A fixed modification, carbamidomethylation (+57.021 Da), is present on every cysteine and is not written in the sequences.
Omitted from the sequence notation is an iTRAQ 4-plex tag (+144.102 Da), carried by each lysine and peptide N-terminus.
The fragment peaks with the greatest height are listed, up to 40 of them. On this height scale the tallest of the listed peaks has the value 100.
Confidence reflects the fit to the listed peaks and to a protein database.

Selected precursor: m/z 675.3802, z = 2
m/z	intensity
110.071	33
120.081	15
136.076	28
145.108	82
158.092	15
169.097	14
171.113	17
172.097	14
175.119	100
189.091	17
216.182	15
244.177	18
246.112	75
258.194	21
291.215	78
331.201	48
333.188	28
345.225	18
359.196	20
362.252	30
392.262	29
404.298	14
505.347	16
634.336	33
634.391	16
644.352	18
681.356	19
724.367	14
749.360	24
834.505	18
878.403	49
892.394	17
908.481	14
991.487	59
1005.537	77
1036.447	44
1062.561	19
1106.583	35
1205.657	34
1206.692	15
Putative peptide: VTPAIVAYSER 0.99
PTMs: only the fixed ones
Theoretical neutral mass: 1348.7473 Da
Matched intensity: 33%
Source protein: Heat shock 70 kDa protein 14 (Hspa14, Q99M31)
Protein positions: 34-44
Species: Mus musculus
Residues whose order the peaks leave open: A4-I5, V6-E10
Marked peaks: 136.076 = Imm-Y | 145.108 = intact tag | 158.092 = y1-NH3 | 175.119 = y1 | 216.182 = a1 | 244.177 = b1 | 345.225 = b2 | 724.367 = y6 | 908.481 = y8 | 1005.537 = y9 | 1106.583 = y10

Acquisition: The sample was obtained from Mus musculus. Experimental condition: material: sperm; itraq mix: Cmtm4 knockout and wild type. The peptides come from proteins digested with trypsin. Measured on Q Exactive.